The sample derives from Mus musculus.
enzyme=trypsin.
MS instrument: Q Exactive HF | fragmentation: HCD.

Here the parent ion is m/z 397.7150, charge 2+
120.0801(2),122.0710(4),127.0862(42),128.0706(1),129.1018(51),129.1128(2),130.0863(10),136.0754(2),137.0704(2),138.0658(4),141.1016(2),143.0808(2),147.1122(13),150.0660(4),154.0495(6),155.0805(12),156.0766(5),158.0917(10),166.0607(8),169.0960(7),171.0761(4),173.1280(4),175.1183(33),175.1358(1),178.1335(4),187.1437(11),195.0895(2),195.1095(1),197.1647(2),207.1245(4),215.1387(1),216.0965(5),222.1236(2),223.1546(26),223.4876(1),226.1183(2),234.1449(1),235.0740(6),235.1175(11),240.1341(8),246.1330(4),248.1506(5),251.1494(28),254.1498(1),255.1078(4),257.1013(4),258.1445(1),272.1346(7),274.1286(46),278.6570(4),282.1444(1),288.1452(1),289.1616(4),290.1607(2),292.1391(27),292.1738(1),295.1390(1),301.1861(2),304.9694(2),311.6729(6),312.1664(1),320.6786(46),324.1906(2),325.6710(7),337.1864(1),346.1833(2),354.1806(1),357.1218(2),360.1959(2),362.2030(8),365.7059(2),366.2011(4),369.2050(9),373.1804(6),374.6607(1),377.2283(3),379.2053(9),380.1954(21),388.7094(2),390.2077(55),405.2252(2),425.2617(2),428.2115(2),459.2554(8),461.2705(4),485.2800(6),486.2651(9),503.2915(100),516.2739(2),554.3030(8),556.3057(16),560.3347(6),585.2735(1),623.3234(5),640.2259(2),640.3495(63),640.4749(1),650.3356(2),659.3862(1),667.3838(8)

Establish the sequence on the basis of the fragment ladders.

From precursor m/z 397.7150 and charge 2+, the neutral mass comes to 793.415 Da.

y series from the C-terminal end, starting value H2O + H+ (19.018):
y1 175.1183: +156.1005 = R
y2 289.1616: +114.0433 = N
y3 390.2077: +101.0461 = T
y4 503.2915: +113.0838 = L/I
y5 640.3495: +137.0580 = H
Difference between MH+ and the last y ion: 154.07 = a gap, perhaps G + P

b ladder from the N-terminus, baseline proton = 1.007:
b2 155.0805: +154.0732 = a gap, perhaps G + P
b3 292.1391: +137.0586 = H
b4 405.2252: +113.0861 = L/I
What is left from the last b ion to MH+ less water: 371.19 = an open gap

Result: {154.0732}HLTNR, incomplete where a mass is shown. L = Leu or Ile.

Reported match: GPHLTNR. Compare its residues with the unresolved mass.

GP weighs 154.074, for the gap of 154.0732.
Whole peptide: calculated 793.419 Da, measured 793.415.

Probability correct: 99%
Annotation: 175.1183: y1 | 289.1616: y2 | 390.2077: y3 | 503.2915: y4 | 640.3495: y5 | 320.6786: y5^2+ | 369.2050: y6^2+ | 155.0805: b2 | 292.1391: b3 | 405.2252: b4 | 158.0917: y1-17 | 272.1346: y2-17 | 373.1804: y3-17 | 485.2800: y4-18 | 486.2651: y4-17 | 623.3234: y5-17 | 311.6729: y5-18^2+ | 312.1664: y5-17^2+ | 360.1959: y6-18^2+ | 137.0704: b2-18 | 274.1286: b3-18 | 127.0862: a2 | 377.2283: a4 | 388.7094: prec-18^2+ | 187.1437: internal-LT-28 | 207.1245: internal-PH-28 | 215.1387: internal-LT | 216.0965: internal-TN | 223.1546: internal-HL-28 | 235.1175: internal-PH | 251.1494: internal-HL | 129.1128: R immonium